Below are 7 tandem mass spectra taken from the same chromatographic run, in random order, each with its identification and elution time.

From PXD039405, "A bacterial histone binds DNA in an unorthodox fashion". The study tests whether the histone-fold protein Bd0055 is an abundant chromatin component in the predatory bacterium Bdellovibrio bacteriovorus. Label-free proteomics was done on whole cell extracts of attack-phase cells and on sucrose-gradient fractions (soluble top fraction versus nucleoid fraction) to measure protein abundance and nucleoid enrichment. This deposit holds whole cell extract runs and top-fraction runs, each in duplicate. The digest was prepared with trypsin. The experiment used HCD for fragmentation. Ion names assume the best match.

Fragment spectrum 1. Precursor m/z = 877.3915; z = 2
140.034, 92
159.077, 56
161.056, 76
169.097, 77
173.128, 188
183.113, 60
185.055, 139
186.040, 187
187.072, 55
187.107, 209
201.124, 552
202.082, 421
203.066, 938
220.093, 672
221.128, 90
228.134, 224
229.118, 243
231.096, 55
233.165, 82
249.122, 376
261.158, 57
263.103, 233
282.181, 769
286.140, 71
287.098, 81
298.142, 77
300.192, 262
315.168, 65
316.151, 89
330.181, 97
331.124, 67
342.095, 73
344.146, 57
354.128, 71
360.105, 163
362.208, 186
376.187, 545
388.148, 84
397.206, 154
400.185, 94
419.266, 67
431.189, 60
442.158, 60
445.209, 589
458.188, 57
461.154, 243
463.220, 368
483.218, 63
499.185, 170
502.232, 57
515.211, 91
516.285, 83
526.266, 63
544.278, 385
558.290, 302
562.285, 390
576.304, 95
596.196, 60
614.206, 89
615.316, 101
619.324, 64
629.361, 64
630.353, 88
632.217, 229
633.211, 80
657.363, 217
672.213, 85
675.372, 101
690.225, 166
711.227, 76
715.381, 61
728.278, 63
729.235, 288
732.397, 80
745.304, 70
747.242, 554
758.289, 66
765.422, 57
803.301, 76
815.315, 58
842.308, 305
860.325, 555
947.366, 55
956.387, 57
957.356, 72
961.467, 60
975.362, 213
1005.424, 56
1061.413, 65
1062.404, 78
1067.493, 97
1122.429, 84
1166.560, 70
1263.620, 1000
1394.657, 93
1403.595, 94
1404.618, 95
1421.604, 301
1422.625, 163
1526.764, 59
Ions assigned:
220.093  y2
187.107  b2
300.192  b3
562.285  b5
675.372  b6
732.397  b7
961.467  b10
1421.604  b14
202.082  y2-H2O
203.066  y2-NH3
315.168  y3-H2O
316.151  y3-NH3
947.366  y9-H2O
169.097  b2-H2O
282.181  b3-H2O
544.278  b5-H2O
657.363  b6-H2O
1403.595  b14-H2O
228.134  int LGG
286.140  int DLG
287.098  int GGGD
331.124  int GGDT
342.095  int EDD-H2O
344.146  int DDL
360.105  int EDD
376.187  int IFD
458.188  int DDLN
461.154  int DTED
463.220  int SIFD
First choice: VSIFDLGGGDTEDDLNS (99%)
tR = 141.0 min

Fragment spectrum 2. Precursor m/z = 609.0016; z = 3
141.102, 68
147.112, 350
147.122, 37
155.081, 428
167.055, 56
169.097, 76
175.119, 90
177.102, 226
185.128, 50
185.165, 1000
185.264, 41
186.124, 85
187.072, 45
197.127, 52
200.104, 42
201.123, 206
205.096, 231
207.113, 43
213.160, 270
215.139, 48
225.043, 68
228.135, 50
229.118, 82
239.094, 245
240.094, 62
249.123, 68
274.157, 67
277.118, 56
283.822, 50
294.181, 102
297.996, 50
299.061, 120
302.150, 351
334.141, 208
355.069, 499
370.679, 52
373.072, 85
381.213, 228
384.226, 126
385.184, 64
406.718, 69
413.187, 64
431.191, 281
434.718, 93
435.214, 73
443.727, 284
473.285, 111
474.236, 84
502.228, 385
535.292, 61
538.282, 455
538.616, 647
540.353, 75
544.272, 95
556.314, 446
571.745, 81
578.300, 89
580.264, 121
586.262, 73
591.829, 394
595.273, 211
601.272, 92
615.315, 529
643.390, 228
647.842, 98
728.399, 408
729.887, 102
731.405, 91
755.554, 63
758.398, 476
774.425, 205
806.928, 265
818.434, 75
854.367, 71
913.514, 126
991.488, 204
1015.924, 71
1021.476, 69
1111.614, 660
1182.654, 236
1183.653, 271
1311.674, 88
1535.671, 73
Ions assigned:
147.112  y1
294.181  y2
381.213  y3
544.272  y4
615.315  y5
728.399  y6
913.514  y7
1111.614  y9
556.314  y9^2
1182.654  y10
591.829  y10^2
729.887  y12^2
758.398  y13^2
806.928  y14^2
538.282  y14^3
213.160  b2
647.842  y11-NH3^2
185.165  a2
302.150  int PGF
334.141  int GFE
384.226  int PTK(cam)
431.191  int PGFE
502.228  int PGFEA
731.405  int PTK(cam)LAY
538.616  y14^3 13C
1183.653  y10 13C
First choice: LVPGFEAPTK(cam)LAYSFK (90%)
tR = 112.8 min

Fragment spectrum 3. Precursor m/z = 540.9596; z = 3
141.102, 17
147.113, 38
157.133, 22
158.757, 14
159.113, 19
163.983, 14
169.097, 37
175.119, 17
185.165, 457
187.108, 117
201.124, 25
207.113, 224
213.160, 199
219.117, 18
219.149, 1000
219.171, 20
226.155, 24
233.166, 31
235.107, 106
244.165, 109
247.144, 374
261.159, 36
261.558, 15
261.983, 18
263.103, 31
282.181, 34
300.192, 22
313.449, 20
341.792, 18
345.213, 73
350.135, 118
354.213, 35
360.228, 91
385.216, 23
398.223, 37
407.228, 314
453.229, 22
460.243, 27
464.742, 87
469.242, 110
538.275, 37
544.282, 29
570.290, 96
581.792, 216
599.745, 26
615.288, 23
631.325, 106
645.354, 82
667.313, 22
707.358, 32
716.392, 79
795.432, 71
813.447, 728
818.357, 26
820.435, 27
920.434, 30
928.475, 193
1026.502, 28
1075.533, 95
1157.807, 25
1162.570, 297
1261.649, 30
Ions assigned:
147.113  y1
244.165  y2
345.213  y3
460.243  y4
645.354  y5
716.392  y6
813.447  y7
407.228  y7^2
928.475  y8
464.742  y8^2
1075.533  y9
538.275  y9^2
1162.570  y10
581.792  y10^2
1261.649  y11
631.325  y11^2
247.144  b2
360.228  b3
226.155  y2-H2O
795.432  y7-H2O
398.223  y7-H2O^2
219.149  a2
141.102  int PA-CO
159.113  int VS-CO
169.097  int PA
185.165  int VL-CO
187.108  int VS
207.113  int SF-CO
213.160  int VL
235.107  int SF
263.103  int FD
282.181  int LVS-H2O
300.192  int LVS
350.135  int SFD
354.213  int PAK(cam)
469.242  int DPAK(cam)
570.290  int PAK(cam)DT
First choice: FVLVSFDPAK(cam)DTPK (90%)
tR = 106.2 min

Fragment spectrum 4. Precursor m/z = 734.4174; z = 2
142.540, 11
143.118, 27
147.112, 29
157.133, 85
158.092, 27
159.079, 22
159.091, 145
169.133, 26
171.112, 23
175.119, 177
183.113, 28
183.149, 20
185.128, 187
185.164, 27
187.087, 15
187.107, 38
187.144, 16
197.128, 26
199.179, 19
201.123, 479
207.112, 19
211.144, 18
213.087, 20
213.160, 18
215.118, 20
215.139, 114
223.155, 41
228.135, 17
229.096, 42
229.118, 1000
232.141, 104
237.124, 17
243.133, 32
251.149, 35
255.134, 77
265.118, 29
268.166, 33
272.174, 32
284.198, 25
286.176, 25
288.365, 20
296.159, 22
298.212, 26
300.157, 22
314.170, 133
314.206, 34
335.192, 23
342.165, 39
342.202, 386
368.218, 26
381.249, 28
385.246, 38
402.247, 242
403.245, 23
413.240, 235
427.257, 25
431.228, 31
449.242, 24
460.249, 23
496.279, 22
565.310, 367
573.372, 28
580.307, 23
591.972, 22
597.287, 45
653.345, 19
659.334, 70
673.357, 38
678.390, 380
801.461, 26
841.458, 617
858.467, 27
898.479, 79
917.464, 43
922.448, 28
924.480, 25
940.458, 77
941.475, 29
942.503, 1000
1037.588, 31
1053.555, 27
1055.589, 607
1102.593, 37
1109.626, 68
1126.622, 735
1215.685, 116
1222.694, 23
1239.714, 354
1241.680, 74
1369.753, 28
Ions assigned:
175.119  y1
232.141  y2
402.247  y4
565.310  y5
678.390  y6
841.458  y7
942.503  y8
1055.589  y9
1126.622  y10
1239.714  y11
229.118  b2
342.202  b3
413.240  b4
158.092  y1-NH3
1037.588  y9-H2O
1222.694  y11-NH3
201.123  a2
314.206  a3
385.246  a4
143.118  int GI-CO
157.133  int IA-CO
171.112  int GI
185.128  int IA
187.144  int LT-CO
197.128  int LT-H2O
215.139  int LT
228.135  int GIG
237.124  int TY-CO
243.133  int EI
265.118  int TY
268.166  int ALT-H2O
286.176  int ALT
296.159  int EIA-H2O
298.212  int IAL
314.170  int EIA
427.257  int EIAL
449.242  int ALTY
First choice: VEIALTYIYGIGR (99%)
tR = 128.9 min

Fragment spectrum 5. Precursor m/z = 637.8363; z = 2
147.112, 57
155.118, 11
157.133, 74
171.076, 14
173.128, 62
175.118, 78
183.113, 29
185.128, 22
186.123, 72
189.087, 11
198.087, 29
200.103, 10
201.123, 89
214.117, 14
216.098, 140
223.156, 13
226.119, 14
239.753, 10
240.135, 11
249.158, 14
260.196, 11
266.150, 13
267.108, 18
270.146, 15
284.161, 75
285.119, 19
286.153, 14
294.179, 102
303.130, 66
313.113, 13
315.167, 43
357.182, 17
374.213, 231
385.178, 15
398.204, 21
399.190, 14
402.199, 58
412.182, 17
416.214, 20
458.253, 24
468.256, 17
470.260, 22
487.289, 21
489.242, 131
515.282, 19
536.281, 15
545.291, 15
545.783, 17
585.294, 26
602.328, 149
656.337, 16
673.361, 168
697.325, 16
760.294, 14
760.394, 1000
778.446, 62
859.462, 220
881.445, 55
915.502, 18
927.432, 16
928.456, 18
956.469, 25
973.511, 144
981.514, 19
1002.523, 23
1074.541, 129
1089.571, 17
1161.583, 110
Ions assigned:
175.118  y1
374.213  y3
489.242  y4
602.328  y5
760.394  y7
859.462  y8
973.511  y9
1161.583  y11
201.123  b2
416.214  b4
515.282  b5
286.153  y2-NH3
183.113  b2-H2O
284.161  b3-H2O
398.204  b4-H2O
399.190  b4-NH3
173.128  a2
487.289  a5
157.133  int AI-CO
171.076  int ST-H2O
185.128  int AI
186.123  int NV-CO
189.087  int ST
198.087  int TN-H2O
200.103  int AQ
214.117  int NV
216.098  int TN
285.119  int STN-H2O
303.130  int STN
315.167  int TNV
402.199  int STNV
First choice: ISTNVSAIN(deam)AQR (99%)
tR = 66.7 min

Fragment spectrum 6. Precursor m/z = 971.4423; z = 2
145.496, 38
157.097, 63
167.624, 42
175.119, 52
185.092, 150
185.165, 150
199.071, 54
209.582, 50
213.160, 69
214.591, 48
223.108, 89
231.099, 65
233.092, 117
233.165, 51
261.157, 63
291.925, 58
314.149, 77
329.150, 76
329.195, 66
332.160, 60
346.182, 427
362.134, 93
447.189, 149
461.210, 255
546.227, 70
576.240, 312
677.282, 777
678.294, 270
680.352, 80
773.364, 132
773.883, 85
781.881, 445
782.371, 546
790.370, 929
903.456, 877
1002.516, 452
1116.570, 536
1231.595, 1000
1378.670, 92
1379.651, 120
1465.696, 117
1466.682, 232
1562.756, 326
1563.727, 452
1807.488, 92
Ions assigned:
175.119  y1
346.182  y3
461.210  y4
576.240  y5
677.282  y6
790.370  y7
903.456  y8
1002.516  y9
1116.570  y10
1231.595  y11
1378.670  y12
1465.696  y13
1562.756  y14
781.881  y14^2
773.364  y14-NH3^2
233.092  b2-H2O
362.134  b3-H2O
546.227  b5-H2O
223.108  a2
157.097  int PS-CO
185.092  int PS
185.165  int VI-CO
213.160  int VI
314.149  int PSF-H2O
332.160  int PSF
447.189  int PSFN(deam)
First choice: YSEPSFN(deam)NVIITDDNGR (95%)
tR = 112.6 min

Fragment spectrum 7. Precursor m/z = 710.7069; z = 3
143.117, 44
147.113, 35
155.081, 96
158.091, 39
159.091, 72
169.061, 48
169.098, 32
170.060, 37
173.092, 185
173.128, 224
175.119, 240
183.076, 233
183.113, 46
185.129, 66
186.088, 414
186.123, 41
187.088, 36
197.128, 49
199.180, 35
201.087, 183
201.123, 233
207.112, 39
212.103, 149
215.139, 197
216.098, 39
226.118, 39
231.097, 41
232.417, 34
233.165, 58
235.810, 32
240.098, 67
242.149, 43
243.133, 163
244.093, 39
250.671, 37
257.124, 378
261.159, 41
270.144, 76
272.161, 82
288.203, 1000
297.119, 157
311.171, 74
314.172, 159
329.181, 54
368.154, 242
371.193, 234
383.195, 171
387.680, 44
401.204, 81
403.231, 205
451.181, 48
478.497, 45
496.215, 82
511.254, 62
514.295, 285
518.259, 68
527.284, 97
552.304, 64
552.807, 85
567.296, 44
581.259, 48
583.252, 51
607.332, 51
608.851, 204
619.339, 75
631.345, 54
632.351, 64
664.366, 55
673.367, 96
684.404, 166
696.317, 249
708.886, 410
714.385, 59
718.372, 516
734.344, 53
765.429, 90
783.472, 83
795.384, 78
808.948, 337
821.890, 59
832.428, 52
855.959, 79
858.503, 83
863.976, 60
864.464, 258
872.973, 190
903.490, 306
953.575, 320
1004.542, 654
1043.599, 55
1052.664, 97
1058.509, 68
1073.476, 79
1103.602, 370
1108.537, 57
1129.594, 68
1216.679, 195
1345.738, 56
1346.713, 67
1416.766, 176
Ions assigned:
175.119  y1
288.203  y2
403.231  y3
518.259  y4
631.345  y5
718.372  y6
903.490  y7
1004.542  y8
1103.602  y9
552.304  y9^2
1216.679  y10
608.851  y10^2
1345.738  y11
673.367  y11^2
1416.766  y12
708.886  y12^2
765.429  y13^2
808.948  y14^2
872.973  y15^2
201.087  b2
158.091  y1-NH3
664.366  y11-H2O^2
863.976  y15-H2O^2
864.464  y15-NH3^2
183.076  b2-H2O
240.098  b3-H2O
368.154  b4-H2O
496.215  b5-H2O
583.252  b6-H2O
173.092  a2
173.128  int SI-CO
183.113  int SI-H2O
185.129  int IA
186.088  int GQ
201.123  int SI
215.139  int EL-CO
216.098  int QS
243.133  int EL
257.124  int QQ
272.161  int SIA
311.171  int QSI-H2O
314.172  int IAE
329.181  int QSI
401.204  int SIAE
552.807  y9^2 13C
First choice: EAGQQSIAELVTK(cam)SLDDLR (90%)
tR = 130.8 min